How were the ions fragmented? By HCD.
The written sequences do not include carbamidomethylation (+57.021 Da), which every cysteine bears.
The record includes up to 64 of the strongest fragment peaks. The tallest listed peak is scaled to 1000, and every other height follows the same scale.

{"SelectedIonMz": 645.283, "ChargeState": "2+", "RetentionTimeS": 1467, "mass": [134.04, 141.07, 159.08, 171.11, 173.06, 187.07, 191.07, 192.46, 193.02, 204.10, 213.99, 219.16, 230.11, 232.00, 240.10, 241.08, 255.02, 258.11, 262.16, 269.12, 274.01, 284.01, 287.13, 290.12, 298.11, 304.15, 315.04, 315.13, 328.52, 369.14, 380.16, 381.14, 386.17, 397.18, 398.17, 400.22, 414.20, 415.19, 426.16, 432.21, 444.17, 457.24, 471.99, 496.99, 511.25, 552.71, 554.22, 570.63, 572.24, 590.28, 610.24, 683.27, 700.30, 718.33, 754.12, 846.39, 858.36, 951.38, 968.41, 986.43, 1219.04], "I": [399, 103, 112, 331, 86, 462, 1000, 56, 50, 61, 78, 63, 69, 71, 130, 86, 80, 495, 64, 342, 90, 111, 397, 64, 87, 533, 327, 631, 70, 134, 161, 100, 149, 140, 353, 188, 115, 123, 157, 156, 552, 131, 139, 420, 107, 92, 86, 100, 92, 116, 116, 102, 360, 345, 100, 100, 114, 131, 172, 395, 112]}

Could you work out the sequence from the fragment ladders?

The precursor is at m/z 645.283, its charge is 2+, and its neutral mass is 1288.551 Da.

We read the y series from the C-terminus, starting from water plus a proton (19.018):
y1 134.04: +115.02 = D
y2 191.07: +57.03 = G
y3 304.15: +113.08 = L/I
y4 432.21: +128.06 = Q
y6 590.28: +158.07 = a mass that would fit A + S, or G + T
y7 718.33: +128.05 = Q
y8 846.39: +128.06 = Q
Beyond the last y ion, up to the whole peptide (MH+): 443.17 = a stretch that the mass alone does not identify

b ions: N-terminus first, starting mass one proton (1.007):
b? 187.07: +186.06 = a mass that would fit W, or A + D, or E + G
b? 315.13: +128.06 = Q
b? 444.17: +129.04 = E
b? 858.36: +414.19 = a stretch that the mass alone does not identify
b? 986.43: +128.07 = Q
Remaining mass between the last b ion and MH+ - H2O: 285.12 = a stretch that the mass alone does not identify

These steps get as far as <186.06>QEQQ<158.07>QLGD, leaving the gaps open. L stands for leucine or isoleucine, which have the same mass.

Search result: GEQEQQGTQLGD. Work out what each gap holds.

GE accounts for the 186.06 gap (calc. 186.064).
GT accounts for the 158.07 gap (calc. 158.069).
Calculated mass 1288.553 Da; observed 1288.551 Da.

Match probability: 0.99
Peaks accounted for:
134.04	y1
191.07	y2
304.15	y3
432.21	y4
590.28	y6
718.33	y7
846.39	y8
187.07	b2
315.13	b3
444.17	b4
858.36	b8
986.43	b9
173.06	y2-H2O
414.20	y4-H2O
298.11	b3-NH3
426.16	b4-H2O
554.22	b5-H2O
683.27	b6-NH3
968.41	b9-H2O
159.08	a2
287.13	a3
171.11	internal-LG
230.11	internal-TQ
240.10	internal-EQ-H2O
258.11	internal-EQ
386.17	internal-QEQ
400.22	internal-GTQL
415.19	internal-QQGT